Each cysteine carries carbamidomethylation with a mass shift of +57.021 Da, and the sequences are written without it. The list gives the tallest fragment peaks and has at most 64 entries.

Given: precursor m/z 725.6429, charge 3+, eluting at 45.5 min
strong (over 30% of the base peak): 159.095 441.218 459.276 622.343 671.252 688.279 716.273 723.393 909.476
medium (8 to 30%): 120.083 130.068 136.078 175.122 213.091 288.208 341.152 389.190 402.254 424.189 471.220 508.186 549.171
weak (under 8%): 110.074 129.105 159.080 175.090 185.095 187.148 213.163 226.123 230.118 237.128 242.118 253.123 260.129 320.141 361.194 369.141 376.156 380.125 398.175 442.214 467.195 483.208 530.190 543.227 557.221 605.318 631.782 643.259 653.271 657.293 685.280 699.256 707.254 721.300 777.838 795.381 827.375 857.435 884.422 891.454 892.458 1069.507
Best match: CAQYWPDQGCWTYGNIR (confidence 0.90)
Modified residues: only the fixed ones
Chemical formula: C96H131N27O28S2
Mass error: -1.4 ppm
Peak annotations:
| m/z | ion |
|---|---|
| 622.343 | y5+ |
| 723.393 | y6+ |
| 459.276 | y4+ |
| 159.095 | Imm-W |
| 909.476 | y7+ |
| 136.078 | Imm-Y |
| 175.122 | y1+ |
| 341.152 | int PDQ |
| 402.254 | y3+ |
| 288.208 | y2+ |
| 398.175 | int PDQG |
| 605.318 | y5-NH3+ |
| 1069.507 | y8+ |

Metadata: The sample material stems from Homo sapiens. Digest: trypsin. Fragmentation: HCD.